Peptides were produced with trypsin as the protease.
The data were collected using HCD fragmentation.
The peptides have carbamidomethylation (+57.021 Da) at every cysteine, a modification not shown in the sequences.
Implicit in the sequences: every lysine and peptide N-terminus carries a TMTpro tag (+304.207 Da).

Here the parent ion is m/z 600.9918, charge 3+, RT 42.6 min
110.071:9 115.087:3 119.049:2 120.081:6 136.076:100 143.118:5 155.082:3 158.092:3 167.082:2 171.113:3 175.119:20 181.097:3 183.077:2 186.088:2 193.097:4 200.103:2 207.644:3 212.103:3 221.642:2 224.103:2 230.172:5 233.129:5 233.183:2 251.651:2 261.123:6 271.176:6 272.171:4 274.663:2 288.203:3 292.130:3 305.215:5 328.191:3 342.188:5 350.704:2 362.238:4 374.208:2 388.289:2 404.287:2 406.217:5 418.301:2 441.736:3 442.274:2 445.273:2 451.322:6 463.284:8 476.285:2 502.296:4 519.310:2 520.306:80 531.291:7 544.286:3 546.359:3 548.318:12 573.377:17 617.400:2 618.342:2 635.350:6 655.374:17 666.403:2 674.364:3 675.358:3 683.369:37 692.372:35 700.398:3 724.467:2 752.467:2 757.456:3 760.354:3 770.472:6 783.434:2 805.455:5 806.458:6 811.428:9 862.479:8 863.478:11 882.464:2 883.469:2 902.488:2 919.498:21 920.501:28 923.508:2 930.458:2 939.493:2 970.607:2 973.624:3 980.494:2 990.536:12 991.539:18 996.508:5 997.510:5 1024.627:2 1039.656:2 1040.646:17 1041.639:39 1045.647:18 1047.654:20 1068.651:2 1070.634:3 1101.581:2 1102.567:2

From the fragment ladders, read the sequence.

With m/z 600.9918 and charge 3+, the precursor has a neutral mass of 1799.954 Da.

y ladder, starting at 19.018 for water plus a proton, read from the C-terminus:
y1 175.119: +156.101 = R
y2 288.203: +113.084 = L/I
y4 548.318: +260.115 = tentatively L/I + M(+15.99), or P + Y, order unknown
y5 635.350: +87.032 = S
y6 692.372: +57.022 = G
y7 805.455: +113.083 = L/I
y8 862.479: +57.024 = G
y9 919.498: +57.019 = G
y10 990.536: +71.038 = A
From the end of the y ladder to the whole peptide (MH+): 810.42 = a gap (residues unknown)

b ladder, starting at 1.007 for a proton, read from the N-terminus:
b1 362.238: +361.231 = G with the terminal +304.21
b2 463.284: +101.046 = T
b3 520.306: +57.022 = G
b4 683.369: +163.063 = Y
b5 811.428: +128.059 = Q
b6 882.464: +71.036 = A
b7 939.493: +57.029 = G
b8 996.508: +57.015 = G

These steps get as far as GTGYQAGGLGS{260.115}LR, leaving the gaps open. Leu and Ile weigh the same, so both are written L.

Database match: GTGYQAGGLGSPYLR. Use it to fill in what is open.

260.115: PY, 260.116 by calculation
Peptide mass: 1799.949 Da (calculated).

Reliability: 99%
What each peak is: 136.076 [immonium Y], 520.306 [b3], 683.369 [b4], 692.372 [y6], 919.498 [y9], 175.119 [y1], 655.374 [a4], 990.536 [y10], 548.318 [y4], 811.428 [b5], 463.284 [b2], 862.479 [y8], 531.291 [y4-NH3], 271.176 [y2-NH3], 635.350 [y5], 261.123 [internal PY], 997.510 [b8 13C], 996.508 [b8], 305.215 [tag ion], 233.129 [internal PY-CO], 143.118 [internal GL-CO], 805.455 [y7], 362.238 [b1], 502.296 [b3-H2O], 288.203 [y2], 674.364 [y6-H2O], 158.092 [y1-NH3], 292.130 [internal YQ], 171.113 [internal GL], 374.208 [internal PYL], 883.469 [b6 13C], 186.088 [internal AGG], 445.273 [b2-H2O], 274.663 [y4^2], 783.434 [a5], 882.464 [b6], 200.103 [internal QA], 939.493 [b7]